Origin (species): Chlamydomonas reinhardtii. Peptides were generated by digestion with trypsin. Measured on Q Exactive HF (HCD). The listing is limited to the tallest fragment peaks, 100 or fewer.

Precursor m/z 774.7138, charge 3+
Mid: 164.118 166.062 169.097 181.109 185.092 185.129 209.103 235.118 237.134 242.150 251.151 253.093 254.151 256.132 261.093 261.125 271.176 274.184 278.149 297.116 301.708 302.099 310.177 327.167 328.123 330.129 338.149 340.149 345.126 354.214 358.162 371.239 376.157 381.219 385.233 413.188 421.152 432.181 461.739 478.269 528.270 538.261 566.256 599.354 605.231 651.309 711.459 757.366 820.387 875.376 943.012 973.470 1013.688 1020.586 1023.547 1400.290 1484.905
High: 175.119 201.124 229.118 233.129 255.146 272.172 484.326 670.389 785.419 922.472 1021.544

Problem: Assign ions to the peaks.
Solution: 175.12 y1 +R, 272.17 y2 +P, 371.24 y3 +V, 484.33 y4 +L, 599.35 y5 +D, 670.39 y6 +A, 785.42 y7 +D, 922.47 y8 +H, 461.74 y8^2, 1021.54 y9 +V, 229.12 b2 +VE, 358.16 b3 +E, 566.26 b5 +AH, 255.15 y2-NH3, 354.21 y3-NH3, 340.15 b3-H2O, 201.12 a2, 538.26 a5, 181.11 internal AH-CO, 209.10 internal AH, 233.13 internal PY-CO, 235.12 internal HP, 237.13 internal VH, 253.09 internal HD, 261.13 internal PY, 302.10 internal DAD, 330.13 internal EEA, 338.15 internal EAH, 421.15 internal PYC[Carbamidomethyl]

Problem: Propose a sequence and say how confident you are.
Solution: VEEAHPYC[Carbamidomethyl]TTIVHDADLVPR (prob. 99%)

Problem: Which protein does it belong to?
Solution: Fungal lipase-type domain-containing protein (CHLRE_09g390615v5, A0A2K3DE56), residues 316 to 335.

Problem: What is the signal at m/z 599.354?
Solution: For m/z 599.354, the assignment is y5: the last 5 residues (DLVPR), charge 1+.